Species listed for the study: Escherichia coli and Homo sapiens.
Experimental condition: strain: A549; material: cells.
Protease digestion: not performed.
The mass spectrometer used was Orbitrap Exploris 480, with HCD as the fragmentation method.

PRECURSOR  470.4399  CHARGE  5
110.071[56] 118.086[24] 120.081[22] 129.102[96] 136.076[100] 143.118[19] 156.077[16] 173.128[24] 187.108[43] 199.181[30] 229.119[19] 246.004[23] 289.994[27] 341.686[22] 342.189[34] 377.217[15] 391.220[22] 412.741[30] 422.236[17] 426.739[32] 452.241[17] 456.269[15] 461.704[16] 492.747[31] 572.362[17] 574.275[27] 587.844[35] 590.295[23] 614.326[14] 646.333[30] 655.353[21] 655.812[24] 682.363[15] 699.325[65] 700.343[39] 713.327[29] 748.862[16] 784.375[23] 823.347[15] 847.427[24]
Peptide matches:
1. ARNPKDVAVSYYHFHRMEK [near certain]
Modified residues: none; Monoisotopic mass: 2347.1644 Da; Explained intensity: 56%; Backbone bonds with an ion: 9 of 18; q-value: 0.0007; Protein: Sulfotransferase 1A3 (SULT1A3, P0DMM9); Taxon: Homo sapiens; Order not fixed by the main ion series: A1-N3, P4-D6, F14-K19
Fragment matches:
imm(Y): 136.076
y1-H2O+: 129.102
y10++: 699.325
imm(H): 110.071
internal-VS: 187.108
b3+: 342.189
b8++: 426.739
y7++: 492.747
y8++: 574.275
y6+: 847.427
y9++: 655.812
y12++: 784.375
imm(F): 120.081
b7++: 391.220
b6++: 341.686
y11++: 748.862
b6+: 682.363